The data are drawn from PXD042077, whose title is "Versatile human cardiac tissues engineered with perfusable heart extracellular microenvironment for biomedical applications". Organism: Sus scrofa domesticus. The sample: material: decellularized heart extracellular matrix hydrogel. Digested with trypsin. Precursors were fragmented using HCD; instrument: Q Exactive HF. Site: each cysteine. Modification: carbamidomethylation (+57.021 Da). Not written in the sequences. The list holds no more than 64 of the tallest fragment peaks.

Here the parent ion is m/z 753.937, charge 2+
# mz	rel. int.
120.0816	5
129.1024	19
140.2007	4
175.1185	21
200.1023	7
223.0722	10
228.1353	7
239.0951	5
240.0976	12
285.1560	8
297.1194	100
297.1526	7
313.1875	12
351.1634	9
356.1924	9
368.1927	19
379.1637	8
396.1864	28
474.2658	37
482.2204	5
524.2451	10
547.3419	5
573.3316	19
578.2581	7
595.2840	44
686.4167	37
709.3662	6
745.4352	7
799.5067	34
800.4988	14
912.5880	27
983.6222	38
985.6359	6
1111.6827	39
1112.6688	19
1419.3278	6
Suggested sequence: QE(-h2o)GVQALILVGLER, 85%; something unlisted, 15%
Mods: dehydration on E2; Molecular formula: C67H115N19O20; Matched intensity: 83%; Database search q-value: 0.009; Observed mass: 1505.859 Da; Order not fixed by the main ion series: Q1-E2, G11-E13
Interpreted peaks: [(175.1185, "y1"), (200.1023, "int(QA)"), (223.0722, "b2-NH3"), (228.1353, "int(VQ)"), (240.0976, "b2"), (285.1560, "int(GVQ)"), (297.1194, "b3"), (313.1875, "int(QAL)"), (356.1924, "int(GVQA)"), (368.1927, "a4"), (379.1637, "b4-NH3"), (396.1864, "b4"), (474.2658, "y4"), (524.2451, "b5"), (547.3419, "y10-H2O++"), (573.3316, "y5"), (578.2581, "b6-NH3"), (595.2840, "b6"), (686.4167, "y6"), (799.5067, "y7"), (912.5880, "y8"), (983.6222, "y9"), (1111.6827, "y10")]